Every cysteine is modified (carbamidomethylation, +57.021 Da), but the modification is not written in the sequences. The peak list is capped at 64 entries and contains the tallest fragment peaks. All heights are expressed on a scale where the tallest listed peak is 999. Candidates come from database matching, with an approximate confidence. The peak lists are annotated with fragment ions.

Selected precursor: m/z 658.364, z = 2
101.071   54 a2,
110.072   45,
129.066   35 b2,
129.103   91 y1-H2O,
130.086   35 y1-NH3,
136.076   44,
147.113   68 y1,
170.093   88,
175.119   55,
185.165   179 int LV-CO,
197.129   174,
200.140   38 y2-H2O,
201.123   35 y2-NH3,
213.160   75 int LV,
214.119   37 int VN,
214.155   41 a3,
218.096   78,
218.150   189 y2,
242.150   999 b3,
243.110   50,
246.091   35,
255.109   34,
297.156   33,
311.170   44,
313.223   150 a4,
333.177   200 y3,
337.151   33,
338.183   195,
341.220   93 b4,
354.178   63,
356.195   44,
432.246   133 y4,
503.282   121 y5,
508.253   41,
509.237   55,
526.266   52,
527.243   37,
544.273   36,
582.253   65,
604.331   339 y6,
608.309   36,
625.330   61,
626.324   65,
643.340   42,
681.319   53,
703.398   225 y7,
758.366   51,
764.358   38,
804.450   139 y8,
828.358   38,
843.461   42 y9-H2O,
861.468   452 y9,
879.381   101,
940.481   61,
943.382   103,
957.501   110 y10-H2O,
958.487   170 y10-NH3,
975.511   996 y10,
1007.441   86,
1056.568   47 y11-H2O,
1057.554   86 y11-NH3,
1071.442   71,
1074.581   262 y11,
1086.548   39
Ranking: {"GALVNGTVTAVDAK": "very strong"}
Chemical formula: C56H98N16O20 | Monoisotopic mass: 1314.7143 Da | Intensity explained: 72% | From protein: 30S ribosomal protein S1 (VC_1915, Q9KQT3) | Protein positions: 451-464 | Species: Vibrio cholerae | Observed mass: 1314.713 Da | Order not shown by the fragments: G1-A2
Probable second peptide in the scan: NMQDM[Oxidation]VEDYR, charge 2, m/z 658.77; its peaks: y1 175.119, b2 246.091, y2 338.183, y4 582.253, y5 681.319, y6 828.358, y7 943.382, y8 1071.442

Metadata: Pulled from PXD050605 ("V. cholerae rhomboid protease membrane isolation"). Sample organism: Vibrio cholerae O1 biovar El Tor str. N16961. Recorded for this sample: strain: N16961; material: membrane fraction; fraction: gel band 10. Digestion was done with trypsin. Mass spectrometer used: Orbitrap Fusion Lumos.